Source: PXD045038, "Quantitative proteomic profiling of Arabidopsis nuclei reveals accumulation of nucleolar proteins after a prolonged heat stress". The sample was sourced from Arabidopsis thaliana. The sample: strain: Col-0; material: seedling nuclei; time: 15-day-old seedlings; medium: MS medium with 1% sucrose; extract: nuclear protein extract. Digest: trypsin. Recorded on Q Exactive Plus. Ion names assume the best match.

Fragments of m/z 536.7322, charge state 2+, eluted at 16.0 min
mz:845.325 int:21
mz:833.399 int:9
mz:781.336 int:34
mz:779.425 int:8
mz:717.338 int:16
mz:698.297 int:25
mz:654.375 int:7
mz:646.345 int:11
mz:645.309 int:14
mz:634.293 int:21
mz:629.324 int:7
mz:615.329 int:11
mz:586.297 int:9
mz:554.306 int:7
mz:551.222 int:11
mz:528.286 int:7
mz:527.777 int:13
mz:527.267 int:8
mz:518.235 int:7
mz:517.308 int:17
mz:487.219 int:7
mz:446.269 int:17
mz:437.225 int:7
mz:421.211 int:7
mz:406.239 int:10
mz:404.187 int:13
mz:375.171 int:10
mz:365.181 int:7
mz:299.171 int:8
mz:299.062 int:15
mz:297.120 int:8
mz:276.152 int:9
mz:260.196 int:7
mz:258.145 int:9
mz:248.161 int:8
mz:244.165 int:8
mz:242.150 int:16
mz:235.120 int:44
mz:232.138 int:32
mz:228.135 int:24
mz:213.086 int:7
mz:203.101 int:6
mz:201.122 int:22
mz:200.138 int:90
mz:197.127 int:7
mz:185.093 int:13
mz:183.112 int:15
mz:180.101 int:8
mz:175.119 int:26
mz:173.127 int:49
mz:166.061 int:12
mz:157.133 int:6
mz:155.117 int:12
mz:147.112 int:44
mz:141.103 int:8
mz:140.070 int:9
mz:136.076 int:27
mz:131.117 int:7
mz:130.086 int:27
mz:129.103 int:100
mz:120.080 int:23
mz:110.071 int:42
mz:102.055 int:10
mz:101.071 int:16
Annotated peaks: 175.119 (y1+), 232.138 (y2+), 404.187 (y4+), 551.222 (y5+), 698.297 (y6+), 845.325 (y7+), 228.135 (b2+), 375.171 (b3+), 634.293 (y6-CH4SO+), 200.138 (a2+), 120.080 (immonium F)
Proposed peptides:
1. NIM[Oxidation]FM[Oxidation]GDGR: 99%
Mods: oxidation on M3 and oxidation on M5
Chemical formula: C43H69N13O15S2
Monoisotopic mass: 1071.4478 Da
Error: +2.0 ppm
Backbone bonds with an ion: 6 of 8
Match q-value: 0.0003
Order not shown by the fragments: N1-I2, G6-D7